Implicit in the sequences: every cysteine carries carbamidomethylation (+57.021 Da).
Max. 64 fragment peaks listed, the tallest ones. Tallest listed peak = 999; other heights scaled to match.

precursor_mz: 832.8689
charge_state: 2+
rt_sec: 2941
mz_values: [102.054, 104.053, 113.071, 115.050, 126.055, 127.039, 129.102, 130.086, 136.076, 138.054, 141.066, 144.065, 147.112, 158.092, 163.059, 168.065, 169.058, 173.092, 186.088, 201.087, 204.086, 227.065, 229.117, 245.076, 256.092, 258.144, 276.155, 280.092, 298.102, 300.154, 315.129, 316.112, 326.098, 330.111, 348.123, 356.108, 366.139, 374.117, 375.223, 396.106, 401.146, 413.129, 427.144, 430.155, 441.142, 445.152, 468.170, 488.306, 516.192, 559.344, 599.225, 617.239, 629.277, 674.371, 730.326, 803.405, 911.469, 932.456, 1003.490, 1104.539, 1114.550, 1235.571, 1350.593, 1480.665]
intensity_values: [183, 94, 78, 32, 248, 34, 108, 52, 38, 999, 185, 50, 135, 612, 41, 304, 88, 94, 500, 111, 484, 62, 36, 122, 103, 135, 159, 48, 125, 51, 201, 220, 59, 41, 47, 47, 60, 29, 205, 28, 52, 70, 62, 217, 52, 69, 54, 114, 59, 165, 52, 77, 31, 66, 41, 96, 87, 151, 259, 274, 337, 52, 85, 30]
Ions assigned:
102.05: imm. E
104.05: imm. M
129.10: y(1)-H2O
130.09: y(1)-NH3
147.11: y(1)
158.09: a(2)
169.06: b(2)-NH3
173.09: internal-TA
186.09: b(2)
201.09: internal-AE
227.07: internal-ED-H2O
229.12: internal-VE
245.08: internal-ED
258.14: y(2)-H2O
276.16: y(2)
298.10: b(3)-NH3
300.15: internal-DAL
315.13: b(3)
316.11: internal-AED
330.11: internal-DMT-H2O
348.12: internal-DMT
356.11: internal-EED-H2O
374.12: internal-EED
375.22: y(3)
413.13: b(4)-NH3
430.16: b(4)
445.15: internal-AEED
488.31: y(4)
559.34: y(5)
674.37: y(6)
803.41: y(7)
932.46: y(8)
1003.49: y(9)
1104.54: y(10)
1235.57: y(11)
1350.59: y(12)
Ranking:
1. NAEDMTAEEDALVEK | high
Modifications: none
Chemical formula: C67H109N17O30S
Theoretical neutral mass: 1663.7247 Da
Precursor error: -0.9 ppm
Share of listed intensity explained: 58%
Bond coverage: 13 of 14
Protein match: Tetratricopeptide repeat-like domain-containing protein (HMPREF9195_00139, A0AA87NU22)
Protein positions: 72-86
Neutral mass: 1663.723 Da
Residues whose order the peaks leave open: N1-A2

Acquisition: Sample details: material: cell pellet. The digesting enzyme was trypsin. The data come from Q Exactive.